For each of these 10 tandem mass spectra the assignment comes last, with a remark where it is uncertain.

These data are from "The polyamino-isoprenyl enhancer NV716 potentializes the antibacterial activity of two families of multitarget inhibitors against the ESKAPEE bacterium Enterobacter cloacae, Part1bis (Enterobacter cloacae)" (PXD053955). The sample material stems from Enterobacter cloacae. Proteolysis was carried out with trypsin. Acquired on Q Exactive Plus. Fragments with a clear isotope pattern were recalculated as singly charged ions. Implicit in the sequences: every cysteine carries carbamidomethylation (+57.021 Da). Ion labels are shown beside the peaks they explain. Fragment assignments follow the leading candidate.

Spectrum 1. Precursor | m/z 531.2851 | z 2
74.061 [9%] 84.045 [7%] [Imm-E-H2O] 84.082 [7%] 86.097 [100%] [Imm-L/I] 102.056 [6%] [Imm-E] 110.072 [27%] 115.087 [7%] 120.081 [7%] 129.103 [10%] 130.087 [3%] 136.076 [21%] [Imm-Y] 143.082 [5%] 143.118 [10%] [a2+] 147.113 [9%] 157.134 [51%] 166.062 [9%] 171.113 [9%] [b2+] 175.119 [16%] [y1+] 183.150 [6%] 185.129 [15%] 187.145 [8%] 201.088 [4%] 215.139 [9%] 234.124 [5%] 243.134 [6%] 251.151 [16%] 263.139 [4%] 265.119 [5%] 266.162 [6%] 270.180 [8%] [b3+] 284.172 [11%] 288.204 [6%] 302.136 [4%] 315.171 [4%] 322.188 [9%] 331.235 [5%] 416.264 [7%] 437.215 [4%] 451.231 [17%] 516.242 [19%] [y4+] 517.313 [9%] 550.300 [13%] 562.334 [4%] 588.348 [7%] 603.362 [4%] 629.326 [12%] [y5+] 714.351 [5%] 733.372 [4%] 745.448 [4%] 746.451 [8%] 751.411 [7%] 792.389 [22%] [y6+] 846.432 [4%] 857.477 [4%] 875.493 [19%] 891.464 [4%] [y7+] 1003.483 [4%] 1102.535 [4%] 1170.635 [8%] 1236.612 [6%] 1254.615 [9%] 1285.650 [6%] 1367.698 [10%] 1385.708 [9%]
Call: GLVYLPEDR
Posterior probability: 99%
Modifications: none; Share of listed intensity explained: 35%; Measured neutral mass: 1060.556 Da

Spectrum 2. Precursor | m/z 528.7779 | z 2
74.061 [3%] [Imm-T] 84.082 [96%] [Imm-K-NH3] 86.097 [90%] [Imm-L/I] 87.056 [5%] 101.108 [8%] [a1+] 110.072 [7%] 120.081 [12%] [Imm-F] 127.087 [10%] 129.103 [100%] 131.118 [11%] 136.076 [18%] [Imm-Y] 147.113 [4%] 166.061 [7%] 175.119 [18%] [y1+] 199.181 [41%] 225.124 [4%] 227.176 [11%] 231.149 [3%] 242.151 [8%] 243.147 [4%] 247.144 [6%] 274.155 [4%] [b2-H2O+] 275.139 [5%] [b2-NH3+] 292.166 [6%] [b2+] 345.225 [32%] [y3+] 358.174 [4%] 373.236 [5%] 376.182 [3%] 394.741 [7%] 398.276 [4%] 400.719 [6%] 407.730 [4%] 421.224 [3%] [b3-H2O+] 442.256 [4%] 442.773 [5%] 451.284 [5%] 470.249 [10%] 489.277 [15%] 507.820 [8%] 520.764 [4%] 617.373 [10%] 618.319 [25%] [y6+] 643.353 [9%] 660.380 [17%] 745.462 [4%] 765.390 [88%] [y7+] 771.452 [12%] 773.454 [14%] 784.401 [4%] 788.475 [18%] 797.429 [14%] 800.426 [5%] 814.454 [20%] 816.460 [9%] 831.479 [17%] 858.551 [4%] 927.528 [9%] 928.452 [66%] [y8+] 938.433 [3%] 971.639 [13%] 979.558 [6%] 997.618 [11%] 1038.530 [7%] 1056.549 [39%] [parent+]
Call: KYFGTDGIR
Posterior probability: 99%
Modifications: none; Share of listed intensity explained: 50%; Measured neutral mass: 1055.541 Da

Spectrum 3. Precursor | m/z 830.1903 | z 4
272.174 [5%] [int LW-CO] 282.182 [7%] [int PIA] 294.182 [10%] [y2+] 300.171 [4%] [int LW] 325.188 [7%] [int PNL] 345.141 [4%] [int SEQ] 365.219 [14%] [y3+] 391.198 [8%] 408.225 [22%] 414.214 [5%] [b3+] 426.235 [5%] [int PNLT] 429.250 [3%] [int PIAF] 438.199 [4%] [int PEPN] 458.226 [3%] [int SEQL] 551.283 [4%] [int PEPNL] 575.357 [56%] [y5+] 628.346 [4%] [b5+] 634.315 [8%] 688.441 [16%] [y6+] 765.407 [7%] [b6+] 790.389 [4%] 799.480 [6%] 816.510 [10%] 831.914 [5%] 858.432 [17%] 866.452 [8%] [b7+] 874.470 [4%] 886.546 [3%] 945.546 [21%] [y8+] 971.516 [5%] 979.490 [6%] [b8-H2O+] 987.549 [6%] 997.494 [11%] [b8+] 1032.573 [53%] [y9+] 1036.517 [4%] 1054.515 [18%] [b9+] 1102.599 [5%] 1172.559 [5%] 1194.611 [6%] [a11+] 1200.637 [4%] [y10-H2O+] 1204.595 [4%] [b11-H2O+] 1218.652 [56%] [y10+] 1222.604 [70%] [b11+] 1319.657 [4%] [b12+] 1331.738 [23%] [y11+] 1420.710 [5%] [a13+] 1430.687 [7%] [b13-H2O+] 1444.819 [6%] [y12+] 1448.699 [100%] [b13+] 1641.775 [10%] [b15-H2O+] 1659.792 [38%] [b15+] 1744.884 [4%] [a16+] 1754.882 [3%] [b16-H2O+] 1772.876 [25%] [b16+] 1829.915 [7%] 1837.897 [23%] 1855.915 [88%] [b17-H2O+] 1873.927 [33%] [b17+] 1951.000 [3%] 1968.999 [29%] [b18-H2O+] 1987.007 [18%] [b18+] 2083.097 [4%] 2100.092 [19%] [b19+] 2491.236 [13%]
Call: YLHTLHTMGPAPEPNLTILWSEQLPIAFK
Posterior probability: 99%
Modifications: none; Share of listed intensity explained: 83%; Measured neutral mass: 3316.732 Da

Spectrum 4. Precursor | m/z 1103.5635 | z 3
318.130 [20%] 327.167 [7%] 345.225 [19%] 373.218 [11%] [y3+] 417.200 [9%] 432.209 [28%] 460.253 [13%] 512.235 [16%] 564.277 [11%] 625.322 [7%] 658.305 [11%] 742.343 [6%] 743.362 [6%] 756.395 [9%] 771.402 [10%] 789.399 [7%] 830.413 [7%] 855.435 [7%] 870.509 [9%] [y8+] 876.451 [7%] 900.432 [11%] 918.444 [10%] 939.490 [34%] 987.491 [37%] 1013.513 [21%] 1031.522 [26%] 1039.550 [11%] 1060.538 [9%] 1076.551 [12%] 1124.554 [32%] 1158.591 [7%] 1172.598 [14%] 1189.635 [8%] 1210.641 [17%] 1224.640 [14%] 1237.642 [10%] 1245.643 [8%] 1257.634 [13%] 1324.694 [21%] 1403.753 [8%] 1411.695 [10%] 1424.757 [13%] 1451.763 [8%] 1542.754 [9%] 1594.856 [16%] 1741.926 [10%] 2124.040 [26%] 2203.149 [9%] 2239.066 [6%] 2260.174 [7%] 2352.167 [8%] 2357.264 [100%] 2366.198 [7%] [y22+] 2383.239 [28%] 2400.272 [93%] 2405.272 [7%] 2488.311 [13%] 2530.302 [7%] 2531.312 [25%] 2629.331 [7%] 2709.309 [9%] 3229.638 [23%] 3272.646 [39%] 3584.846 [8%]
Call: DVLMEEIIANYHANAQDAEVVLVEGLVPTR
Posterior probability: 60%
Competing matches: QLGLETHVVEFAPNLMAVQLDNDGAAMLRR, probability 15%
Measured neutral mass: 3307.669 Da

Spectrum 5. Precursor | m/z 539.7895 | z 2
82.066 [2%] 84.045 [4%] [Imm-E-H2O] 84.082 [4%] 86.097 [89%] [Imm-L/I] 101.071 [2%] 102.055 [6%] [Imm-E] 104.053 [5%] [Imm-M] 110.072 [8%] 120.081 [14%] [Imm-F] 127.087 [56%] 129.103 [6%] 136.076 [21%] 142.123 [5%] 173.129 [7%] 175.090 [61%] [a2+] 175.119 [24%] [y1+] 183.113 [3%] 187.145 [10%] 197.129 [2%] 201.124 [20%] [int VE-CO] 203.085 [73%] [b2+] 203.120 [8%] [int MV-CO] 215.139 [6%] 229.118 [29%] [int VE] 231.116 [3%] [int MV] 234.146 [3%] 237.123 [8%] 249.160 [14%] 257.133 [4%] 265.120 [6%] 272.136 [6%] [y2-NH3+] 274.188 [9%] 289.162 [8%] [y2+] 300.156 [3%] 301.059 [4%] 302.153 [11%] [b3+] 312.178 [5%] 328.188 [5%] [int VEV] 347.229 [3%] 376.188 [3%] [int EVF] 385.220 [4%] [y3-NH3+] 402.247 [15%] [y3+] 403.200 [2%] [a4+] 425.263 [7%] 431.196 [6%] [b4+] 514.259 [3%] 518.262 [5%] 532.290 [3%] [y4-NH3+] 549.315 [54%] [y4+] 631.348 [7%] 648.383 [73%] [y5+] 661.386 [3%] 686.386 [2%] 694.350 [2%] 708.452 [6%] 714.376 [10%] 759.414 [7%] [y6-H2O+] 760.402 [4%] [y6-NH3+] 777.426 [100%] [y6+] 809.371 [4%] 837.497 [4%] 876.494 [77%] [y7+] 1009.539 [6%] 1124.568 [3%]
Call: AMVEVFLNR
Posterior probability: 99%
Modifications: none; Share of listed intensity explained: 74%; Measured neutral mass: 1077.564 Da

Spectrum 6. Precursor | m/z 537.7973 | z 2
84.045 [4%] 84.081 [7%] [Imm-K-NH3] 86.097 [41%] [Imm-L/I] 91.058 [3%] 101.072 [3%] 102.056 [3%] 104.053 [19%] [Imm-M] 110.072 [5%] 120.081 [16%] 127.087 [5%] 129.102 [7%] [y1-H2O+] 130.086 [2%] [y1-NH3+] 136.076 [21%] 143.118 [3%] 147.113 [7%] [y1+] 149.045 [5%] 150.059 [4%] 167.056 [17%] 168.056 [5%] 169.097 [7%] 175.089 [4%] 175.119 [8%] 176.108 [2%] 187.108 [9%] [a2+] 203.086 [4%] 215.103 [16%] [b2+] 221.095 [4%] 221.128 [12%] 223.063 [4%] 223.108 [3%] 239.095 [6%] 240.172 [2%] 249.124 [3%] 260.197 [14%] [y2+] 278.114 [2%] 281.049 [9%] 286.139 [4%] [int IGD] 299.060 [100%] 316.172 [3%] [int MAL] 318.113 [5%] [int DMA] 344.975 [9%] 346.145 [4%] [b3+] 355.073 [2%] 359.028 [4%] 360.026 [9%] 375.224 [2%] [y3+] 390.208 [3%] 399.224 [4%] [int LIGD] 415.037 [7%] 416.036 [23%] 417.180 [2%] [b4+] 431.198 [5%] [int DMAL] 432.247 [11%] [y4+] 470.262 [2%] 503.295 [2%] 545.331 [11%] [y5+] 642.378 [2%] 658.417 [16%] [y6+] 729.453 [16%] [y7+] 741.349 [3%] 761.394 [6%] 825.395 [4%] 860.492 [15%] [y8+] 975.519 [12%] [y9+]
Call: VDMALIGDIK
Posterior probability: 99%
Modifications: none; Share of listed intensity explained: 41%; Measured neutral mass: 1073.580 Da

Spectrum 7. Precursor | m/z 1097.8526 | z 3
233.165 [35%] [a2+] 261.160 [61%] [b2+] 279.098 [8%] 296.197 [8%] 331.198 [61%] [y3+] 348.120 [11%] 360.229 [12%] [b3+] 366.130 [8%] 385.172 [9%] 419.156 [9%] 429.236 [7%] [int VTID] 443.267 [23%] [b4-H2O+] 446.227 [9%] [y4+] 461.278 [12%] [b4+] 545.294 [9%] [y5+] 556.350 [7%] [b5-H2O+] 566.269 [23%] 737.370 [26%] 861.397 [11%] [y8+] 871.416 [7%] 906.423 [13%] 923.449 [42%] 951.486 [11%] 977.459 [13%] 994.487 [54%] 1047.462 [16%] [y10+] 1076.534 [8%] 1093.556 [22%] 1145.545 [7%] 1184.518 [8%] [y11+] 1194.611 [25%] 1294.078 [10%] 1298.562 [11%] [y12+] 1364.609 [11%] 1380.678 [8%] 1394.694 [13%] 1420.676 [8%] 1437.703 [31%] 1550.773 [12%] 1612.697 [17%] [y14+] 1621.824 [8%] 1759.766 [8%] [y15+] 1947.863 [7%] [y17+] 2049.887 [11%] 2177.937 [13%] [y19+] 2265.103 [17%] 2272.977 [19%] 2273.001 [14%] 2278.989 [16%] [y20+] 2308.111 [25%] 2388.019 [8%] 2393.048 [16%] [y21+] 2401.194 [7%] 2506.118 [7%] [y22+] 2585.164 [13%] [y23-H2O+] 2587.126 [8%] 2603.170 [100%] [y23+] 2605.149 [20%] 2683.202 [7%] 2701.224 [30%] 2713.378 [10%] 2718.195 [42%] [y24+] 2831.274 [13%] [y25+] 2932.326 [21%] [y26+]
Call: FLVTIDPLNTETSTFWQNHGESNDVDPSK
Posterior probability: 99%
Modifications: none; Share of listed intensity explained: 49%; Measured neutral mass: 3290.536 Da

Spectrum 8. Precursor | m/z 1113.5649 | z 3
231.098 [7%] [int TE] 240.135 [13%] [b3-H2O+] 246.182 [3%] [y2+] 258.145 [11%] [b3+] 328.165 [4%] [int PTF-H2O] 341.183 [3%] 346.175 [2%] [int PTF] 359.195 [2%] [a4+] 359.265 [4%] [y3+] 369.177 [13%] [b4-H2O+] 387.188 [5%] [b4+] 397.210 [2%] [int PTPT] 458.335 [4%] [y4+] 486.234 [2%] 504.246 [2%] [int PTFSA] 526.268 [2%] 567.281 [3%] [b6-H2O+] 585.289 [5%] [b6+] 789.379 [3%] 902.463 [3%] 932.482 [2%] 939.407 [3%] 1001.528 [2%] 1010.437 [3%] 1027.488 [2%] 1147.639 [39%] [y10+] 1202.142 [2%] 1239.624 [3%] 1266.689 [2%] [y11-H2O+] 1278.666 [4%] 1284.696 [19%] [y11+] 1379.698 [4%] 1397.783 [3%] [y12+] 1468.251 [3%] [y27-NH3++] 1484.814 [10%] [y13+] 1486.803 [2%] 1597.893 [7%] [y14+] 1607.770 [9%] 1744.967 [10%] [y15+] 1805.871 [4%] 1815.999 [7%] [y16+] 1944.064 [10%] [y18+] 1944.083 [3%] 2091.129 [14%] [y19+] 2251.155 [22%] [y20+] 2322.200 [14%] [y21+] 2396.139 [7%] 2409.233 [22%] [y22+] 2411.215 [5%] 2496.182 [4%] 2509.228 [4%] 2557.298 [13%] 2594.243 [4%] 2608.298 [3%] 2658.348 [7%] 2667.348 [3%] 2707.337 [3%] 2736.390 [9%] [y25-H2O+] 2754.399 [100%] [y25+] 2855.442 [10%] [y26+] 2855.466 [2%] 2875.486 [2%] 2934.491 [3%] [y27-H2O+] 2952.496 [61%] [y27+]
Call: GVTEPTPTFSACFGAAFLSLHPTQYAEVLVK
Posterior probability: 99%
Modifications: only the fixed ones; Share of listed intensity explained: 79%; Measured neutral mass: 3337.673 Da

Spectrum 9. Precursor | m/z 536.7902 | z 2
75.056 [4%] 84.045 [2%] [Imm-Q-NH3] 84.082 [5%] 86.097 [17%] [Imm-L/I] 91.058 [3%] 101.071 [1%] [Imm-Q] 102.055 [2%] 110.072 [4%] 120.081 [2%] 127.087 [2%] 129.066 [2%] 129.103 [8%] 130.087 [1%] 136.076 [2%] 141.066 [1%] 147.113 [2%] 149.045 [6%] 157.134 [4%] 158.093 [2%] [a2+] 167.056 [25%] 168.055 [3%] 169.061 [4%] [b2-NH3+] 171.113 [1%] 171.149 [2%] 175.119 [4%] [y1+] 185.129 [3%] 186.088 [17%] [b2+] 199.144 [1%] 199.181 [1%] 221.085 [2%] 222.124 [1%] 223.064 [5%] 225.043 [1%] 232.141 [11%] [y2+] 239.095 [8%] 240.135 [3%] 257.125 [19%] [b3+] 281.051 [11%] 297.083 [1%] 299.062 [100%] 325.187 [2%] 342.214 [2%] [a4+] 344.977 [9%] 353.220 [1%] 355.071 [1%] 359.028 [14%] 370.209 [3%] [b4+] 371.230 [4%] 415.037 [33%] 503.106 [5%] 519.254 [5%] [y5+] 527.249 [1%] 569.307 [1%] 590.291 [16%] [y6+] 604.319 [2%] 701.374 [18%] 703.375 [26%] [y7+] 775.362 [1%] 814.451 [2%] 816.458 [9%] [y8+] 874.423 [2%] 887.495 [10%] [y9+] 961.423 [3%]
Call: GQAIIATADGR
Posterior probability: 99%
Modifications: none; Share of listed intensity explained: 32%; Measured neutral mass: 1071.566 Da

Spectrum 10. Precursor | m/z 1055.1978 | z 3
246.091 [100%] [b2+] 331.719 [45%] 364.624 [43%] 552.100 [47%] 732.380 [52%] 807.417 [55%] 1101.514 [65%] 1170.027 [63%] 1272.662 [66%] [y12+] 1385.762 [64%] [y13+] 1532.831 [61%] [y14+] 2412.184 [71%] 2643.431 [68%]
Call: MNVPFQLADSNLDSVFLEESFAAGLHALK
Posterior probability: 60%
Measured neutral mass: 3162.572 Da